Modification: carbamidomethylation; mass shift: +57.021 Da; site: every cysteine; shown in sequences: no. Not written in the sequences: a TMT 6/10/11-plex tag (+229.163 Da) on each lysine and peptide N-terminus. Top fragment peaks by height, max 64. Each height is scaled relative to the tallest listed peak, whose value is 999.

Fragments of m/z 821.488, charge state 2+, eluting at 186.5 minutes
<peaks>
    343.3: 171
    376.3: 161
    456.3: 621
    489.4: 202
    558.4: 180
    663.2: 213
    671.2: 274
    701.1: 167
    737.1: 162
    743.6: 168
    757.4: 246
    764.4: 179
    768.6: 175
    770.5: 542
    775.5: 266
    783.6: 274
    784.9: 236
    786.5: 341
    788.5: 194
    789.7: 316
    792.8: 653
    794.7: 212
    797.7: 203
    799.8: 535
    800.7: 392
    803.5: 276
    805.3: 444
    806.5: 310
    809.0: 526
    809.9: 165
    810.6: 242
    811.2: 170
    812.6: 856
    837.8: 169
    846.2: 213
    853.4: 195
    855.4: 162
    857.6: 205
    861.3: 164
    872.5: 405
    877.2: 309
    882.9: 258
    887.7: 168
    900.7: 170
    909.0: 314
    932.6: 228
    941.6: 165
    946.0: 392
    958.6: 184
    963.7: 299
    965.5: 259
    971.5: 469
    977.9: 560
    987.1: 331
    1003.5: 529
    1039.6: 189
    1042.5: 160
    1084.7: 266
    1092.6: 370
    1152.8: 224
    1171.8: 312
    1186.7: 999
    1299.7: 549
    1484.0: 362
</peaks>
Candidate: IQSIVSTVEPALR
Confidence in the match: very high, 99%
Chemical formula: C70[13C]4H129N18[15N]O22
Monoisotopic mass: 1640.9664 Da
Matched intensity: 32%
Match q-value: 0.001
From protein: Phosphoglucomutase-1 (Pgm1, P38652)
Precursor neutral mass: 1640.961 Da
Cleavage: one end was not made by the enzyme
Residues the ladder does not order: V8-E9, P10-R13
Matched peaks:
b(1): 343.3
y(4): 456.3
b(3): 558.4
b(5): 770.5
prec-H2O^2: 812.6
y(8)-NH3: 855.4
b(6): 857.6
y(8): 872.5
b(7)-NH3: 941.6
b(7): 958.6
y(9): 971.5
b(8)-H2O: 1039.6
y(10): 1084.7
y(11): 1171.8
b(9): 1186.7
y(12): 1299.7

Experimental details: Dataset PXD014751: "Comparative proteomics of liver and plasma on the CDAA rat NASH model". The sample originates from Rattus norvegicus. The protease used was trypsin. Mass spectrometer Orbitrap Fusion Lumos, fragmentation CID. Low-resolution MS/MS; allow 0.5 m/z on fragment masses.